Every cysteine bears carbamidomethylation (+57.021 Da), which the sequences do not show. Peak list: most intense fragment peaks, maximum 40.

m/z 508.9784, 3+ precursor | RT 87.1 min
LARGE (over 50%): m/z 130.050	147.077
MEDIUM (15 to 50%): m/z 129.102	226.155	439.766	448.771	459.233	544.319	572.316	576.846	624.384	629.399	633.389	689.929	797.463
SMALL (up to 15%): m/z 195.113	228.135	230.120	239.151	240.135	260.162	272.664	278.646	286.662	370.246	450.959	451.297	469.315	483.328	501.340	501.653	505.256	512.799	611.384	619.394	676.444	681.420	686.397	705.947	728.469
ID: GGSTRIPKVQKLLQ
Chance of being right: 0.99
Could also be: nothing close
PTMs: none
Elemental formula: C67H121N21O19
Monoisotopic mass: 1523.9148 Da
Precursor mass error: -0.9 ppm
Matched intensity: 79%
Order not fixed by the main ion series: S3-R5, P7-K8
Peaks accounted for: 147.077 y1, 260.162 y2, 501.340 y4, 629.399 y5, 728.469 y6, 705.947 y12++, 459.233 b5, 230.120 b5++, 572.316 b6, 286.662 b6++, 797.463 b8, 448.771 b9++, 512.799 b10++, 576.846 b11++, 633.389 b12++, 689.929 b13++, 130.050 y1-NH3, 483.328 y4-H2O, 439.766 b9-H2O++, 624.384 b12-H2O++, 681.420 b13-NH3++, 544.319 a6, 226.155 internal-PK, 228.135 internal-VQ, 370.246 internal-QKL, 469.315 internal-VQKL

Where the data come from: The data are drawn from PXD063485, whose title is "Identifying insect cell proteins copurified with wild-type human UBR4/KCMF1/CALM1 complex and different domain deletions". The sample derives from Trichoplusia ni. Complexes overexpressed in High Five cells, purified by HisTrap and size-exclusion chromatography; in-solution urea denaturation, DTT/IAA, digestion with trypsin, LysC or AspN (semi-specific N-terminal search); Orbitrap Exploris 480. Experimental condition: strain: High Five cells; material: purified recombinant human UBR4/KCMF1/CALM1 complex with copurified insect proteins; extract: HisTrap affinity and size-exclusion purification. Protein digestion was performed with Asp-N. Measured on Orbitrap Exploris 480 (HCD).